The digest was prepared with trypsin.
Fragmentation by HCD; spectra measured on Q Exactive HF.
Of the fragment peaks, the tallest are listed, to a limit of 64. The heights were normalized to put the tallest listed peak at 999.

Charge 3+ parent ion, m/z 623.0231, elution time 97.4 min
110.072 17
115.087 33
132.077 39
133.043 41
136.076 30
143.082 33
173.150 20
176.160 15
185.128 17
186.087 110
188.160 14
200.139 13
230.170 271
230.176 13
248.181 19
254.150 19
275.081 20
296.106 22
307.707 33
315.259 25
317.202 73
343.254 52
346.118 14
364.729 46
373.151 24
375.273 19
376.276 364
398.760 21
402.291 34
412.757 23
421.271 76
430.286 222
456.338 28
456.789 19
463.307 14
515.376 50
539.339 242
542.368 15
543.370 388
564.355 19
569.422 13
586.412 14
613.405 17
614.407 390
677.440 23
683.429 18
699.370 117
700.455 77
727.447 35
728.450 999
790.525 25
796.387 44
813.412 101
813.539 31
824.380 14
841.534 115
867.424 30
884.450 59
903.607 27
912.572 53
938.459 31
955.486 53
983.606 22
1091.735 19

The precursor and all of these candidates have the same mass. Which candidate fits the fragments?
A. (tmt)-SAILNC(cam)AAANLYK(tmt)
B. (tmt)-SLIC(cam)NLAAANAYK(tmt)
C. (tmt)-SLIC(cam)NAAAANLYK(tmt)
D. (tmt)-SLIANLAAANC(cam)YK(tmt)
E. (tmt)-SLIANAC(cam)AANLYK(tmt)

(tmt)-SLIANLAAANC(cam)YK(tmt), choice D. Matching the b and y ions to the spectrum gives 5 for A, 5 for B, 5 for C, 14 for D and 7 for E.

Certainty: 0.99
Assigned peaks:
internal-AA-CO 115.09
immonium C(cam) 133.04
immonium Y 136.08
internal-AA 143.08
internal-IA 185.13
internal-AN 186.09
whole tag 230.17
internal-NC(cam) 275.08
b1 317.20
internal-ANC(cam) 346.12
y1 376.28
a2 402.29
b2 430.29
a3 515.38
y2 539.34
b3 543.37
a4 586.41
b4 614.41
y3 699.37
a5 700.46
b5 728.45
y4-NH3 796.39
y4 813.41
a6 813.54
b6 841.53
y5-NH3 867.42
y5 884.45
b7 912.57
y6-NH3 938.46
y6 955.49
b8 983.61